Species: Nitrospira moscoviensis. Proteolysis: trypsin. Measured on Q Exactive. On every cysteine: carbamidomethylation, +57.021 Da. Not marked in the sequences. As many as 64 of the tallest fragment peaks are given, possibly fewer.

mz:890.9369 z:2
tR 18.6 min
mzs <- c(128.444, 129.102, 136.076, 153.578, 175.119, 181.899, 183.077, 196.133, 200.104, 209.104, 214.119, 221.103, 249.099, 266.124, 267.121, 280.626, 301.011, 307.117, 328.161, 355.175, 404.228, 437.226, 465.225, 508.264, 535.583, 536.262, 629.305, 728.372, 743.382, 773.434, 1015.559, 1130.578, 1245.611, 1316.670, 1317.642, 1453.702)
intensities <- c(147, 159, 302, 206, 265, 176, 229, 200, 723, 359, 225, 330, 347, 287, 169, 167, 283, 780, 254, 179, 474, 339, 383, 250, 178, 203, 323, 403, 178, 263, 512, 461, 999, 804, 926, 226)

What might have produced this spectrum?
AQQHAN[Deamidated]DLEQQLASAR (confidence 99%)

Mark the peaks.
y1	175.119
b2-NH3	183.077
b2	200.104
internal HA	209.104
internal QH	266.124
b3	328.161
y4	404.228
a4	437.226
b4	465.225
a5	508.264
b5	536.262
y7	773.434
y9	1015.559
y10	1130.578
y11	1245.611
y12	1316.670
y13	1453.702

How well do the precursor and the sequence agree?
Theoretical m/z = 890.9323, thus error = +5.2 ppm.

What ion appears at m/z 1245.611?
Peak at m/z 1245.611, assigned y11: the last 11 residues (NDLEQQLASAR), charge 1+.